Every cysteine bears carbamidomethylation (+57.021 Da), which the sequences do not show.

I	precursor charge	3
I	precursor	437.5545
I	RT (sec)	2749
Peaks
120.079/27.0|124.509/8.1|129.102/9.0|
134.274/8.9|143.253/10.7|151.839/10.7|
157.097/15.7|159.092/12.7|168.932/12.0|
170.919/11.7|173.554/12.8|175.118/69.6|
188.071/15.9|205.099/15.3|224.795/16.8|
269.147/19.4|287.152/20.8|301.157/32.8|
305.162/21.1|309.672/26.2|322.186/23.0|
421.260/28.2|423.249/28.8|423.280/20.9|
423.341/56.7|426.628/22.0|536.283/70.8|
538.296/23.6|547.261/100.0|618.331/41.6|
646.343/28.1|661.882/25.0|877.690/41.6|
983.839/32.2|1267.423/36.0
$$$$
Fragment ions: y1 +R at 175.12, y2 +F at 322.19, y3 +V at 421.26, y4 +D at 536.28, b4 at 547.26, b5 +V at 646.34, y2-NH3 at 305.16, b2-NH3 at 287.15, a5 at 618.33, imm(F) at 120.08
Candidates, best first: {"FRENVEDVFR": "99%"}
Modified residues: none
Explained intensity: 45%
Cleavages seen: 6 of 9

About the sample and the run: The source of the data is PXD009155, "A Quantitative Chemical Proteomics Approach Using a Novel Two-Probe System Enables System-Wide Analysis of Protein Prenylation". Species listed for the study: Homo sapiens and Mus musculus. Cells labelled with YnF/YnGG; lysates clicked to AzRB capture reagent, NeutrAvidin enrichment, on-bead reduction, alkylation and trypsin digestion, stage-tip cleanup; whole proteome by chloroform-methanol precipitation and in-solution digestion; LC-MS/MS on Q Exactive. The digestion used trypsin. The instrument in this experiment was Q Exactive.